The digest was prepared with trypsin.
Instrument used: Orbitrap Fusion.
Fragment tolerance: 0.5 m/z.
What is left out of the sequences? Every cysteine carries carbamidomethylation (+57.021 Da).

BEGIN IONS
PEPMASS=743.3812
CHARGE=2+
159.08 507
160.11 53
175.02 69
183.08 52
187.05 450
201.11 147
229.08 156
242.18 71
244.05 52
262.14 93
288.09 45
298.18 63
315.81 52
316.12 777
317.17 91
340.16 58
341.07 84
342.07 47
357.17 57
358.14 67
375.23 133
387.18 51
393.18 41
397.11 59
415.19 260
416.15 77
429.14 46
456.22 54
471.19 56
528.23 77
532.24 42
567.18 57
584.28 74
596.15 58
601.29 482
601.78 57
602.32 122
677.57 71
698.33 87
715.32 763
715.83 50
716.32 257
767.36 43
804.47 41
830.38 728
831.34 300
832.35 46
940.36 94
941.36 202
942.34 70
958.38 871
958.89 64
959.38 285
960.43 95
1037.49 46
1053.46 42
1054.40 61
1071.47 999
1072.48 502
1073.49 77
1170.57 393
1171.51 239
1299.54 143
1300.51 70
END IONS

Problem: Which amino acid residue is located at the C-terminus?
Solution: Arginine, i.e. R.

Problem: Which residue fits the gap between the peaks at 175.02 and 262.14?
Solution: The two peaks differ by 87.12; this matches serine (S), residue mass 87.03.

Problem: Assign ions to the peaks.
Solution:
y1+ +R 175.02
y2+ +S 262.14
y3+ +L 375.23
y5+ +PE 601.29
y6+ +N 715.32
y7+ +D 830.38
y8+ +Q 958.38
y9+ +L 1071.47
y10+ +V 1170.57
y11+ +E 1299.54
b2+ +SV 187.05
b3+ +E 316.12
b4+ +V 415.19
b5+ +L 528.23
y2-H2O+ 244.05
y3-H2O+ 357.17
y5-NH3+ 584.28
y6-NH3+ 698.33
y8-H2O+ 940.36
y8-NH3+ 941.36
y9-H2O+ 1053.46
y9-NH3+ 1054.40
b3-H2O+ 298.18
b4-H2O+ 397.11
a2+ 159.08
a3+ 288.09
a4+ 387.18
b4+ isotope 416.15
y7+ isotope 831.34
y8-NH3+ isotope 942.34
y9+ isotope 1072.48
y10+ isotope 1171.51
y11+ isotope 1300.51

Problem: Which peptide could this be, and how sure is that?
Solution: SVEVLQDNPELSR (confident, 99%)

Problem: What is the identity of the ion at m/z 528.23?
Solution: m/z 528.23 is due to b5+, that is, the first 5 residues (SVEVL), charge 1+.

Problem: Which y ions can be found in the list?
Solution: y1, y2, y3, y5, y6, y7, y8, y9, y10 and y11.

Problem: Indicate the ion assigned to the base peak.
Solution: m/z 1071.47 = y9+; the last 9 residues (LQDNPELSR), charge 1+.